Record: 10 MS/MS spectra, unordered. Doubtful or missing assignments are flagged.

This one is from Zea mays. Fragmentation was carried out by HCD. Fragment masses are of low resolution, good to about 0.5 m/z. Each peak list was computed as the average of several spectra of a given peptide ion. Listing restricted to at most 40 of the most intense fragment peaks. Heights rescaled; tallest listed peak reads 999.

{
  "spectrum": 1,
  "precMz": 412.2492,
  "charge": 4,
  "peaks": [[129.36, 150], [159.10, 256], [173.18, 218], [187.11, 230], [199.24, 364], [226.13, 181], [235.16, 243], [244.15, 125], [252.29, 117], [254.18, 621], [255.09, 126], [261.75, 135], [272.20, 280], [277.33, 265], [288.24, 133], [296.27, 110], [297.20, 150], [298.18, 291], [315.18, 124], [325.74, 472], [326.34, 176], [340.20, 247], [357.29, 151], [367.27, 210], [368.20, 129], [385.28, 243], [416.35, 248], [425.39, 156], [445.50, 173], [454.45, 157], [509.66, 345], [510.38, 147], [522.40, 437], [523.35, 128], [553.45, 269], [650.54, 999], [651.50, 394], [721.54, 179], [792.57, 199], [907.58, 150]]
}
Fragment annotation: 416.35: y3, 553.45: y4, 277.33: y4^2, 650.54: y5, 325.74: y5^2, 721.54: y6, 792.57: y7, 907.58: y8, 159.10: b2, 272.20: b3, 385.28: b4, 445.50: y8-18^2, 254.18: b3-18, 367.27: b4-18, 244.15: a3, 357.29: a4, 454.45: y8^2 or b9-18^2, 651.50: y5 isotope
Interpretation: ASILLIQDAAPHLRK
Assignment confidence: very high
Molecular formula: C74H128N22O20
Matched intensity: 55%
Residues the ladder does not order: A1-S2, L5-Q7, L13-K15

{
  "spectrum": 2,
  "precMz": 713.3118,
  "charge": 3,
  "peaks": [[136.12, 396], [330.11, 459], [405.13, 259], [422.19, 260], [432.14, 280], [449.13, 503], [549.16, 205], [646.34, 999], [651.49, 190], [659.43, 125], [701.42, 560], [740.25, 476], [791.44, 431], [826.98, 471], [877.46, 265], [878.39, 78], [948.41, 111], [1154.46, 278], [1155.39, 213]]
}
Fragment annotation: 405.13: y4, 740.25: y7, 877.46: y8, 1154.46: y10, 646.34: y11^2, 826.98: y14^2, 136.12: immonium Y, 878.39: y8 isotope, 1155.39: y10 isotope
Interpretation: EPN(+0.98)GSYVVHYNHYDGSNGK
Assignment confidence: high
Molecular formula: C93H128N26O33
Matched intensity: 52%
Residues the ladder does not order: E1-S5, Y6-V8, Y10-N11, Y13-G15, S16-K19

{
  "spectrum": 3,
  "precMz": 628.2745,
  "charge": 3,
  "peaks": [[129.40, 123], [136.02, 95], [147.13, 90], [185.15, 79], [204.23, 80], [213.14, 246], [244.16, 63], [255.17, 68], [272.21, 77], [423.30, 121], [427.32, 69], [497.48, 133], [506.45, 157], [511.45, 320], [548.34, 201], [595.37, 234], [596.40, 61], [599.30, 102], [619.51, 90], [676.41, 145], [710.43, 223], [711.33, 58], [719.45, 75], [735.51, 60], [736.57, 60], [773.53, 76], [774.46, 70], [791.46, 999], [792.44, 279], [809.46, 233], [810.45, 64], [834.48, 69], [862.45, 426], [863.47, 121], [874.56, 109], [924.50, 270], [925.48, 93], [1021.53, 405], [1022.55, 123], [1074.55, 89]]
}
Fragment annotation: 147.13: y1, 423.30: y3, 595.37: y5, 710.43: y6, 809.46: y7, 924.50: y8, 1021.53: y9, 511.45: y9^2, 272.21: b2, 548.34: b4, 676.41: b5, 791.46: b6, 862.45: b7, 1074.55: b9, 255.17: b2-17, 773.53: b6-18, 244.16: a2, 834.48: a7, 596.40: y5 isotope, 711.33: y6 isotope, 810.45: y7 isotope, 863.47: b7 isotope, 925.48: y8 isotope, 1022.55: y9 isotope
Interpretation: DRFEQDAPDVDGDFEK
Assignment confidence: very high
Molecular formula: C80H115N21O32
Matched intensity: 72%
Residues the ladder does not order: D1-R2, F3-E4, G12-D13, F14-E15

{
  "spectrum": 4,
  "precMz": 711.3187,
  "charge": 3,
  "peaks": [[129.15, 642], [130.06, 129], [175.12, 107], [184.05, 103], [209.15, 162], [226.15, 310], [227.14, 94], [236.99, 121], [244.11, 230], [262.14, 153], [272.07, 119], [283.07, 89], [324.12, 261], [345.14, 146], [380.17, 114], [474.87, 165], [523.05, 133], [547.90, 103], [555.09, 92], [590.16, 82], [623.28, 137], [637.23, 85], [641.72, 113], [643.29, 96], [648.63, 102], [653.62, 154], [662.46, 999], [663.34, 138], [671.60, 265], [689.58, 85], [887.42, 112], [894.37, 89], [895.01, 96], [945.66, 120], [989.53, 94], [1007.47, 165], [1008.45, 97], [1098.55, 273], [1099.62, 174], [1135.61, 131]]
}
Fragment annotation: 262.14: y2, 175.12: y3^2, 1007.47: y9, 1135.61: y10, 641.72: y11^2, 894.37: y15^2, 244.11: b2, 345.14: b3, 623.28: b5, 662.46: b17^3, 129.15: y1-18, 226.15: b2-18, 1008.45: y9 isotope
Interpretation: DKTYDLNFKEENNDGSN(+0.98)K
Assignment confidence: moderate
Lower-ranked matches: DKTYDLNFKEENN(+0.98)DGSNK - very low; DKTYDLNFKEEN(+0.98)NDGSNK - very low
Organism: Zea mays

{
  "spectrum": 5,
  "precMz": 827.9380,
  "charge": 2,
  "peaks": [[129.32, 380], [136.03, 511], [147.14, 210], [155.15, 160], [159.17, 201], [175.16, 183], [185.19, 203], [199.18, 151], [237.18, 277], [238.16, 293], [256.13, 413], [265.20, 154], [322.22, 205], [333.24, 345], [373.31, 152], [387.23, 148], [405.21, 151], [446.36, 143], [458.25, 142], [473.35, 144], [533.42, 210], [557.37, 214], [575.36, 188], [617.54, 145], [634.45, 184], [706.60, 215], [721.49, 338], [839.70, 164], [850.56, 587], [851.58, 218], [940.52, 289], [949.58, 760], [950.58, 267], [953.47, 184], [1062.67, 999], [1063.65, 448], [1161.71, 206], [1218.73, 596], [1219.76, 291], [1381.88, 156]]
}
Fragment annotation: 147.14: y1, 333.24: y2, 446.36: y3, 533.42: y4, 634.45: y5, 721.49: y6, 850.56: y7, 949.58: y8, 1062.67: y9, 1161.71: y10, 1218.73: y11, 1381.88: y12, 706.60: b7, 129.32: y1-18, 155.15: b2-18, 256.13: b3-18, 575.36: b6-18, 136.03: immonium Y, 159.17: immonium W, 851.58: y7 isotope, 950.58: y8 isotope, 1063.65: y9 isotope, 1219.76: y11 isotope
Interpretation: ATTYGVLVESTSLWK
Assignment confidence: very high
Molecular formula: C76H119N17O24
Matched intensity: 72%
Residues the ladder does not order: A1-T3

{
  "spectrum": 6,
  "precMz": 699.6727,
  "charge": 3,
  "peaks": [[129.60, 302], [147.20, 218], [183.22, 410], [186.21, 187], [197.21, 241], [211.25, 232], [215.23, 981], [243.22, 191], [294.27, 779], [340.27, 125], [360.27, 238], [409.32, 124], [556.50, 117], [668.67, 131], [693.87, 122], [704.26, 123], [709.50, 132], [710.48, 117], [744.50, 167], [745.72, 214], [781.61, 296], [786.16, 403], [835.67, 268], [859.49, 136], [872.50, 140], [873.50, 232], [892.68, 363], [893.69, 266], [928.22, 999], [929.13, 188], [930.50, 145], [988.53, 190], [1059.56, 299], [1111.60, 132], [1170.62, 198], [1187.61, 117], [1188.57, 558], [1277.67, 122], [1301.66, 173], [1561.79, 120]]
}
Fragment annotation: 147.20: y1, 294.27: y2, 409.32: y3, 744.50: y6, 859.49: y7, 930.50: y8, 786.16: y13^2, 835.67: y14^2, 892.68: y15^2, 928.22: y16^2, 243.22: b2, 668.67: b12-18^2, 215.23: a2, 704.26: y12^2 or b13-18^2, 693.87: prec-18^3
Interpretation: EIANVYRPSHADATYDFK
Assignment confidence: very high
Molecular formula: C94H137N25O30
Matched intensity: 49%
Residues the ladder does not order: E1-I2, Y6-H10, A13-Y15

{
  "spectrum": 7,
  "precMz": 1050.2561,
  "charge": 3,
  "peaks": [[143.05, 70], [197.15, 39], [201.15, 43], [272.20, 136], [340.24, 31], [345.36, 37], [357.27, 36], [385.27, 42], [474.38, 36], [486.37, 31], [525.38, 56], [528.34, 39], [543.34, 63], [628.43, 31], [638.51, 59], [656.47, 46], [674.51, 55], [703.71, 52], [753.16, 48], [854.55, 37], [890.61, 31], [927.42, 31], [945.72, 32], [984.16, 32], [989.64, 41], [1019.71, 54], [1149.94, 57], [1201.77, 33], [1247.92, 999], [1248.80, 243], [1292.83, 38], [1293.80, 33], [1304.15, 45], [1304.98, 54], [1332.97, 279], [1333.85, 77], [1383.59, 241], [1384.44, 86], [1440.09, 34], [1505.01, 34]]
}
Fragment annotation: 345.36: y3, 474.38: y4, 674.51: y6, 890.61: y8, 989.64: y9, 1201.77: y11, 143.05: b2, 272.20: b3, 385.27: b4, 486.37: b5, 543.34: b6, 525.38: b6-18, 638.51: b7-18, 357.27: a4, 628.43: a7
Interpretation: AAELTGLPVMEAIGRPLIDLVVTDSIEVVK
Assignment confidence: high
Molecular formula: C141H242N34O44S
Matched intensity: 22%
Residues the ladder does not order: L7-D19, L20-V21, T23-D24, S25-I26, V28-K30

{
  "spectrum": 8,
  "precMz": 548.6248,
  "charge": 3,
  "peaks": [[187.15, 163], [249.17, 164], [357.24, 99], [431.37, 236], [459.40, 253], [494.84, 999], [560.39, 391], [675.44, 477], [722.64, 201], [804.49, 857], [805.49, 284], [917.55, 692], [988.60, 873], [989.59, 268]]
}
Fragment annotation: 431.37: y3, 560.39: y4, 675.44: y5, 804.49: y6, 917.55: y7, 459.40: y7^2, 988.60: y8, 494.84: y8^2, 722.64: y13^2, 357.24: y9-18^3, 805.49: y6 isotope, 989.59: y8 isotope
Interpretation: EAVLSGVALEDEQRK
Assignment confidence: very high
Molecular formula: C69H118N20O26
Matched intensity: 95%
Residues the ladder does not order: E1-A2, V3-V7, Q13-K15

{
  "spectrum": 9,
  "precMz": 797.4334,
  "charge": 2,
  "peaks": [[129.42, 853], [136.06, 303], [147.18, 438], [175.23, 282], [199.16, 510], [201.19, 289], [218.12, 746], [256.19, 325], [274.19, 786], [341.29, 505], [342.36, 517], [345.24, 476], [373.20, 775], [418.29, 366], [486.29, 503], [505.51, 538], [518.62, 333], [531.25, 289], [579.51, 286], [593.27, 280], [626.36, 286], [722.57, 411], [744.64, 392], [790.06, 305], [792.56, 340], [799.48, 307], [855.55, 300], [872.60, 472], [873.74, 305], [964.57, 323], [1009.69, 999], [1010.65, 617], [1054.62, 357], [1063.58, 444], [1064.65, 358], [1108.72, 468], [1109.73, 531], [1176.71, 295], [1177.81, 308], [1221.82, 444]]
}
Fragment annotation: 147.18: y1, 218.12: y2, 418.29: y4, 531.25: y5, 744.64: y7, 872.60: y8, 1009.69: y9, 505.51: y9^2, 1108.72: y10, 1221.82: y11, 274.19: b3, 373.20: b4, 486.29: b5, 722.57: b7, 964.57: b9, 1063.58: b10, 1176.71: b11, 201.19: y2-17, 256.19: b3-18, 345.24: a4, 873.74: y8 isotope, 1010.65: y9 isotope, 1064.65: b10 isotope
Interpretation: ASDVLVHQNVLAEAK
Assignment confidence: very high
Molecular formula: C69H116N20O23
Matched intensity: 63%
Residues the ladder does not order: A1-D3, A12-E13

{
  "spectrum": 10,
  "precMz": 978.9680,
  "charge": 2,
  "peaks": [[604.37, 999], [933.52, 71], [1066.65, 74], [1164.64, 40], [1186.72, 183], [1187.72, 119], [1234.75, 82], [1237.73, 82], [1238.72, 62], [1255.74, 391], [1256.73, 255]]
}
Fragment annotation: 604.37: y6, 1164.64: y11, 1186.72: b12, 1066.65: y11-98, 1234.75: y13-98, 1255.74: b13-98, 933.52: a10, 1187.72: b12 isotope, 1256.73: b13-98 isotope
Interpretation: ARDPNAPAPAPKS(+79.97)PSSTGR
Assignment confidence: low